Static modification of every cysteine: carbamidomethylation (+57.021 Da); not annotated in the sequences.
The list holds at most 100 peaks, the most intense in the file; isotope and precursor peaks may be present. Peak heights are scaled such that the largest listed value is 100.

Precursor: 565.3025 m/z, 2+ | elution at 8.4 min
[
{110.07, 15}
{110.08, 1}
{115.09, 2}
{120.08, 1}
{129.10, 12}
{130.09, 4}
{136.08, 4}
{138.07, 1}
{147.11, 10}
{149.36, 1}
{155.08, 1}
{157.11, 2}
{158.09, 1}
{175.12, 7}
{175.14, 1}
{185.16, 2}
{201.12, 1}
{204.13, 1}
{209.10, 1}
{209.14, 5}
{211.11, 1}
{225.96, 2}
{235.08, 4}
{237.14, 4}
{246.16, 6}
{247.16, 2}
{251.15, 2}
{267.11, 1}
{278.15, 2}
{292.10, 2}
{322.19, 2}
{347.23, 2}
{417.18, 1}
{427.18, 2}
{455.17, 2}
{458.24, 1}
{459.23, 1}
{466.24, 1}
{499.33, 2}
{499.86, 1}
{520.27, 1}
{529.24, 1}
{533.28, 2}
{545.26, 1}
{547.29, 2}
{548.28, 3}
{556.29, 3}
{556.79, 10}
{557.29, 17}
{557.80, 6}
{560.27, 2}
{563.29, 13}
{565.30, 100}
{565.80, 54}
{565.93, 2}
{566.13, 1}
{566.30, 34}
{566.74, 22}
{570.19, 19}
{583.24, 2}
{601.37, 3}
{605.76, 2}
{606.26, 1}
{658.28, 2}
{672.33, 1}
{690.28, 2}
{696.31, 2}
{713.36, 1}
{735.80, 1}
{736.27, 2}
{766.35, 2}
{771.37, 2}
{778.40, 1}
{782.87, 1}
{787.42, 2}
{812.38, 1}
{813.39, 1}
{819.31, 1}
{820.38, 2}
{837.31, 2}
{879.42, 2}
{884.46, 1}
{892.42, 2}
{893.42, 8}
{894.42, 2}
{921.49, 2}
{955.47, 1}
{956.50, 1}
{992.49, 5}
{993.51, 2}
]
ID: RQEDELIAR
Confidence in the match: very likely
Mods: none
Formula: C46H80N16O17
Precursor error: +1.5 ppm
Share of listed intensity explained: 49%
Order not fixed by the main ion series: R1-D4
Assigned peaks:
mz,ion
565.30,precursor^2
565.80,precursor^2 isotope
566.30,precursor^2 2nd isotope
556.79,precursor-17^2
175.12,y1
246.16,y2
601.37,y5
556.29,precursor-18^2
157.11,y1-18
247.16,y2 isotope
771.37,b6
658.28,b5
158.09,y1-17
529.24,b4
955.47,b8
884.46,b7

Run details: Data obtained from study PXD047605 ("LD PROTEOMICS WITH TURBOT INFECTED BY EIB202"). Taxon: Scophthalmus maximus. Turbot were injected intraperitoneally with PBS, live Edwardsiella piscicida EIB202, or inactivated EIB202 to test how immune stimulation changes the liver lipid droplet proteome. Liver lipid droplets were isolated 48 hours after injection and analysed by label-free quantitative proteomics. Sample conditions: material: liver lipid droplets; time: 48 hours post-injection; treatment: PBS injection (control). Digestion protease: trypsin. MS instrument: Q Exactive HF | fragmentation: HCD.